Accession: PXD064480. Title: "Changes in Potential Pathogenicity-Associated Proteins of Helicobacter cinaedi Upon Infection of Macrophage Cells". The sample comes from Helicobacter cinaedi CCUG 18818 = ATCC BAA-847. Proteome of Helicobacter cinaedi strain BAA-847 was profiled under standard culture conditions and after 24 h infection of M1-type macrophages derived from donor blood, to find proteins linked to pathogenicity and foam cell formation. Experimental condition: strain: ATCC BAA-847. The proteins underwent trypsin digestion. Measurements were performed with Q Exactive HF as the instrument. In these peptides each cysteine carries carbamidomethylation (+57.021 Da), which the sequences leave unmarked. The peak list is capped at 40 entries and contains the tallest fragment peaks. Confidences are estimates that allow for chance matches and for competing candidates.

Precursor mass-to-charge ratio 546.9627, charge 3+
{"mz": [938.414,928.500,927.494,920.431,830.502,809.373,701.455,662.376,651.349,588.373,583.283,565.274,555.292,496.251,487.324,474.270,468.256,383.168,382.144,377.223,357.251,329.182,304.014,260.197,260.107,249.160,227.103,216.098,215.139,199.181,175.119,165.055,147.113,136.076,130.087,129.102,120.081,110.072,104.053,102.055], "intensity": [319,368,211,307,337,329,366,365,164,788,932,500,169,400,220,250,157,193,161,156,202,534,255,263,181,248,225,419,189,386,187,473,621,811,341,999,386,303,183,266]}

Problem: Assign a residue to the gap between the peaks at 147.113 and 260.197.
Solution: gap=113.084; residue=leucine or isoleucine (L/I); residue mass=113.084

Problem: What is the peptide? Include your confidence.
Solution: SGTHLSPEEITNIIK (prob. 99%)

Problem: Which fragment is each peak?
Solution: immonium E at 102.055, immonium H at 110.072, y1-H2O at 129.102, y1-NH3 at 130.087, y1 at 147.113, internal-IT at 215.139, internal-TN at 216.098, internal-PE at 227.103, y2 at 260.197, internal-ITN at 329.182, b4 at 383.168, a5 at 468.256, y4 at 487.324, b5 at 496.251, a6 at 555.292, b6-H2O at 565.274, b6 at 583.283, y5 at 588.373, y6 at 701.455, b8 at 809.373, y7 at 830.502, b9 at 938.414

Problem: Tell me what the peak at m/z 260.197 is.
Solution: Peak at m/z 260.197, assigned y2: the last 2 residues (IK), charge 1+.

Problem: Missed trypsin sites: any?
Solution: No missed sites.

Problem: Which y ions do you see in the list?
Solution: y1, y2, y4, y5, y6 and y7.

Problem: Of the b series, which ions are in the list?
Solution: b4, b5, b6, b8 and b9.